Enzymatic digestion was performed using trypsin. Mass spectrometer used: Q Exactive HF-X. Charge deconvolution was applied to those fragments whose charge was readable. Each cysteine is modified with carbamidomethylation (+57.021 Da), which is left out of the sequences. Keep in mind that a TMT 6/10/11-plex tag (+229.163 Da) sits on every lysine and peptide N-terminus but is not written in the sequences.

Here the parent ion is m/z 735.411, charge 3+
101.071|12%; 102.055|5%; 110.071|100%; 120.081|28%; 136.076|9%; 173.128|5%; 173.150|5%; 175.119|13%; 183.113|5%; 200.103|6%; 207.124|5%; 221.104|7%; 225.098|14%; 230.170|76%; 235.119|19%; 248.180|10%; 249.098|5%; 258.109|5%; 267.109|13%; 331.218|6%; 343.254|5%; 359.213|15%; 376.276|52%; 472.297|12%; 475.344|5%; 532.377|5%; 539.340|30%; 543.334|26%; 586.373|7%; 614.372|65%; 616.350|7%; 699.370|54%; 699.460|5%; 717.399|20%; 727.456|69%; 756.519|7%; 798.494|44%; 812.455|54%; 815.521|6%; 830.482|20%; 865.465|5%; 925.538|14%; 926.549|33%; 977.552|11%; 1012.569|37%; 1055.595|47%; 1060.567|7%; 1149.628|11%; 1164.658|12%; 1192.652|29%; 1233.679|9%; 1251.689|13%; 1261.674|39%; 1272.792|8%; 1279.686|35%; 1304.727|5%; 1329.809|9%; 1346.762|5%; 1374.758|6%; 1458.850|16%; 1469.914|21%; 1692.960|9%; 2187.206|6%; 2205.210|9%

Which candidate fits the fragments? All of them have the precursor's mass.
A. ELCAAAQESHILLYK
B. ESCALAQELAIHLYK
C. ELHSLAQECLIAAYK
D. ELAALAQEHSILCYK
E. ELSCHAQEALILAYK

(D)

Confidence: near certain
Fragment annotation: 101.071 = Q immonium | 102.055 = E immonium | 110.071 = H immonium | 136.076 = Y immonium | 200.103 = internal AQ | 225.098 = internal HS | 230.170 = whole tag | 249.098 = internal EH-H2O | 258.109 = internal QE | 267.109 = internal EH | 331.218 = a1 | 359.213 = b1 | 376.276 = y1 | 472.297 = b2 | 539.340 = y2 | 543.334 = b3 | 586.373 = a4 | 614.372 = b4 | 699.370 = y3 | 699.460 = a5 | 727.456 = b5 | 798.494 = b6 | 812.455 = y4 | 925.538 = y5 | 926.549 = b7 | 1012.569 = y6 | 1055.595 = b8 | 1149.628 = y7 | 1164.658 = a9 | 1192.652 = b9 | 1251.689 = a10 | 1261.674 = b10-H2O | 1279.686 = b10 | 1374.758 = b11-H2O